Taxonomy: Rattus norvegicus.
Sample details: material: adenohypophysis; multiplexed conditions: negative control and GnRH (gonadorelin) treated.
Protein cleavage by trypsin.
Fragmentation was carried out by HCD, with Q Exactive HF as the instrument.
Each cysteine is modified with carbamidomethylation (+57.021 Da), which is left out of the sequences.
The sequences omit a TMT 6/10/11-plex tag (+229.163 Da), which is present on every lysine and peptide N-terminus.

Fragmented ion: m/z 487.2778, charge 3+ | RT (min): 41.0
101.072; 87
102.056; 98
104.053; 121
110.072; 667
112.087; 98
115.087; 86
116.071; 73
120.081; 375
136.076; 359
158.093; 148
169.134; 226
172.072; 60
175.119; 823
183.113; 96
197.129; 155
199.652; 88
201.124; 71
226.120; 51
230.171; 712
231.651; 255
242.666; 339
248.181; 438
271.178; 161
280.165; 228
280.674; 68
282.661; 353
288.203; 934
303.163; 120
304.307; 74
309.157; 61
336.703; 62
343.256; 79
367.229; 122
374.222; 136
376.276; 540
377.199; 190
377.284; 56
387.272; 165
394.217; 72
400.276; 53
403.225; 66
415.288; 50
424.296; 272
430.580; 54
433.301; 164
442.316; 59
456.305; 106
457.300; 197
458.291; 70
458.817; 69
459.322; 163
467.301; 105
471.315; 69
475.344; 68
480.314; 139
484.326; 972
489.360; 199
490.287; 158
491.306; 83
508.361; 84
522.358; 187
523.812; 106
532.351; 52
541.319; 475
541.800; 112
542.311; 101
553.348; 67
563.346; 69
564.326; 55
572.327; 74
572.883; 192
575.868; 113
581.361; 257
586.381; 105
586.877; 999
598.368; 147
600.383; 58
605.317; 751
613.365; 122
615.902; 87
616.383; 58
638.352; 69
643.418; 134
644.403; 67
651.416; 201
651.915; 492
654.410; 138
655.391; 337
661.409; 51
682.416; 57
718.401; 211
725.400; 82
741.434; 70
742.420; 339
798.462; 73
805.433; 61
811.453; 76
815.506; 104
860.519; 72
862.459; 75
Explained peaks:
175.119 → y1 +R
288.203 → y2 +L
387.272 → y3 +V
484.326 → y4 +P
242.666 → y4^2
598.368 → y5 +N
655.391 → y6 +G
742.420 → y7 +S
542.311 → y10^2 +IDL
490.287 → b2 +M[+15.9949]I
605.317 → b3 +D
718.401 → b4 +L
805.433 → b5 +S
862.459 → b6 +G
158.093 → y1-NH3
271.178 → y2-NH3
467.301 → y4-NH3
725.400 → y7-NH3
541.319 → b3-CH4SO
741.434 → b5-CH4SO
798.462 → b6-CH4SO
104.053 → immonium M
112.087 → immonium R-NH3
230.171 → tag ion
Candidate peptides:
- M[+15.9949]IDLSGNPVLR (very strong, 99%)
Modifications: oxidation on M1
Mass error: +3.3 ppm
Bonds covered: 10 of 10
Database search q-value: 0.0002
Organism: Rattus norvegicus
Precursor neutral mass: 1458.812 Da